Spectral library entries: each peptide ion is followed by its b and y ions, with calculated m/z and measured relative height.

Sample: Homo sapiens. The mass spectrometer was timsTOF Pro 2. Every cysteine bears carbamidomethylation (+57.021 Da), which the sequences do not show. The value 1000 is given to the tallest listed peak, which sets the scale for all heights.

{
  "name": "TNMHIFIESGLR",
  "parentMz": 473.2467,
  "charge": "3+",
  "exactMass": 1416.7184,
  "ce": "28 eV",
  "data": [[345.224,282,"y3"],[432.257,801,"y4"],[484.197,442,"b4"],[536.301,580,"y9^2"],[561.299,801,"y5"],[597.281,221,"b5"],[601.821,437,"y10^2"],[658.843,425,"y11^2"],[674.383,276,"y6"],[744.350,1000,"b6"],[821.452,437,"y7"],[934.536,221,"y8"]]
}

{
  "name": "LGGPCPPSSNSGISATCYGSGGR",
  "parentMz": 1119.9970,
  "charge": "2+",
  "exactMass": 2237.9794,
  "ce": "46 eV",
  "data": [[485.218,1000,"b5"],[582.270,250,"b6"],[596.279,948,"y6"],[766.355,698,"b8"],[853.387,865,"b9"],[1015.426,573,"y10"],[1111.484,583,"b12"],[1224.568,469,"b13"],[1386.607,94,"y14"]]
}

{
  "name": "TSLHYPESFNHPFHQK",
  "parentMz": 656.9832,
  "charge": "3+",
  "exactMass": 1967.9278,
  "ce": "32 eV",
  "data": [[412.230,928,"y3"],[439.230,937,"b4"],[559.299,261,"y4"],[571.281,946,"y9^2"],[602.293,469,"b5"],[656.352,676,"y5"],[657.299,207,"b11^2"],[684.328,1000,"y11^2"],[765.860,658,"y12^2"],[793.410,775,"y6"],[828.389,522,"b7"],[834.389,802,"y13^2"],[847.889,901,"b14^2"],[907.453,729,"y7"],[1176.532,81,"b10"]]
}

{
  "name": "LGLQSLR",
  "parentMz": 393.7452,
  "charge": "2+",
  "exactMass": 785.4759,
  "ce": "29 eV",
  "data": [[288.203,57,"y2"],[375.235,230,"y3"],[412.255,28,"b4"],[499.287,59,"b5"],[503.294,523,"y4"],[616.378,172,"y5"],[673.399,1000,"y6"]]
}

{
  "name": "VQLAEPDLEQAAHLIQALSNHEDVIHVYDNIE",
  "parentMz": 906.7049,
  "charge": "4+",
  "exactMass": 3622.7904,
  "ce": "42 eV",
  "data": [[228.134,924,"b2"],[341.218,830,"b3"],[412.255,642,"b4"],[541.298,1000,"b5"],[753.378,585,"b7"],[842.384,604,"y14^2"],[889.405,604,"y7"],[1101.557,462,"y9"],[1493.731,736,"y26^2"],[1596.729,613,"y13"]]
}

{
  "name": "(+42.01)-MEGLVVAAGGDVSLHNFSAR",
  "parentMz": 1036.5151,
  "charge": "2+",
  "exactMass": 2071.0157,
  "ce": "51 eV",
  "data": [[246.156,647,"y2"],[303.101,684,"b2"],[333.188,1000,"y3"],[360.122,537,"b3"],[473.206,779,"b4"],[572.275,853,"b5"],[594.299,691,"y5"],[671.343,485,"b6"],[731.358,838,"y6"],[742.380,551,"b7"],[813.417,404,"b8"],[844.442,412,"y7"],[927.460,338,"b10"],[931.474,331,"y8"],[1030.543,346,"y9"],[1042.487,309,"b11"],[1145.570,559,"y10"],[1202.591,596,"y11"],[1259.613,529,"y12"],[1330.650,390,"y13"],[1401.687,302,"y14"],[1500.755,323,"y15"],[1599.824,162,"y16"]]
}

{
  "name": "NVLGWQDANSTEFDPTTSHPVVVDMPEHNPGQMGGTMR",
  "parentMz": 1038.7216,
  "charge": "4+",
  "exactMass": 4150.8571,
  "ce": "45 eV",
  "data": [[327.203,881,"b3"],[384.224,917,"b4"],[570.303,908,"b5"],[652.291,853,"y6"],[698.362,963,"b6"],[771.834,1000,"y14^2"],[813.389,578,"b7"],[884.426,826,"b8"],[934.423,83,"y9"],[998.469,688,"b9"],[1026.477,872,"y19^2"],[1085.501,771,"b10"],[1095.006,495,"y20^2"],[1138.522,853,"y21^2"],[1288.096,514,"y24^2"],[1314.568,927,"y12"],[1315.591,495,"b12"],[1419.656,642,"b26^2"],[1670.245,83,"y31^2"]]
}